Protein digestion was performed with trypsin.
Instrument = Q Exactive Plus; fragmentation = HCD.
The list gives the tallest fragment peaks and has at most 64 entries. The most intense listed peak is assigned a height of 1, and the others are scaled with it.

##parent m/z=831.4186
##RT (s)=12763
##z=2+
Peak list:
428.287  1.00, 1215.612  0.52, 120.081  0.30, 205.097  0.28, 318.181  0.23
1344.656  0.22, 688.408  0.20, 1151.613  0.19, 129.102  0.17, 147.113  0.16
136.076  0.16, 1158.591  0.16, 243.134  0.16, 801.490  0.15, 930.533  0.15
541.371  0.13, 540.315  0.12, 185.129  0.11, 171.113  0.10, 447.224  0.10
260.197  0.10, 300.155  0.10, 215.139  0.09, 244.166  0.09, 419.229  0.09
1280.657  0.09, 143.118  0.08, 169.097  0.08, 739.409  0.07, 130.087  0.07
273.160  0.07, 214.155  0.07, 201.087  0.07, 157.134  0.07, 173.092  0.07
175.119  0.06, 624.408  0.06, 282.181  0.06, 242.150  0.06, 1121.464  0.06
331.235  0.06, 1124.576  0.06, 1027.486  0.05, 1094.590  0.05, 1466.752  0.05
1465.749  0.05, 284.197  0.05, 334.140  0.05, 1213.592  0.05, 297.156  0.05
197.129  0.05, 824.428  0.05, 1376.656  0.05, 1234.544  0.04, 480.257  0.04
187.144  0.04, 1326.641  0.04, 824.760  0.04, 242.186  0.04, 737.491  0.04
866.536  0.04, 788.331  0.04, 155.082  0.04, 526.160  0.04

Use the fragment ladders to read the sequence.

Precursor m/z 831.4186, charge 2+, neutral mass 1660.823 Da.

We read the y series from the C-terminus, starting from water plus a proton (19.018):
y1 147.113: +128.095 = K
y2 260.197: +113.084 = L/I
y3 331.235: +71.038 = A
y4 428.287: +97.052 = P
y5 541.371: +113.084 = L/I
y6 688.408: +147.037 = M(+15.99)
y7 801.490: +113.082 = L/I
y8 930.533: +129.043 = E
y9 1158.591: +228.058 = C(+125.05)
y10 1215.612: +57.021 = G
y11 1344.656: +129.044 = E
Final y -> MH+: 317.17 = a stretch of undetermined residues

Stepping through the b ions from the N-terminus, beginning from a proton (1.007):
b2 205.097: +204.090 = a gap consistent with F + G
b3 318.181: +113.084 = L/I
b4 447.224: +129.043 = E
b ion 1121.464: +674.240 = a stretch of undetermined residues
b ion 1234.544: +113.080 = L/I

Reading, N- to C-terminus: [204.090 Da]LEGC(+125.05)ELM(+15.99)LPALK (unresolved stretches are given as masses). L = Leu or Ile.

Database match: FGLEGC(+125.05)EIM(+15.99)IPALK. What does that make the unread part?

204.090: FG, 204.090 by calculation
Whole peptide: calculated 1660.820 Da, measured 1660.823.

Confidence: 99%
Identified fragments: 120.08 immonium F, 129.10 y1-18, 130.09 y1-17, 143.12 internal GL-28, 147.11 y1, 157.13 internal AL-28, 169.10 internal PA, 171.11 internal GL, 185.13 internal AL, 205.10 b2, 215.14 internal LE-28, 242.19 y2-18, 243.13 internal LE, 260.20 y2, 282.18 internal IPA, 300.16 internal GLE, 318.18 b3, 331.24 y3, 419.23 a4, 428.29 y4, 447.22 b4, 541.37 y5, 624.41 y6-64, 688.41 y6, 737.49 y7-64, 801.49 y7, 866.54 y8-64, 930.53 y8, 1094.59 y9-64, 1121.46 b9, 1151.61 y10-64, 1158.59 y9, 1215.61 y10, 1234.54 b10, 1280.66 y11-64, 1326.64 y11-18, 1344.66 y11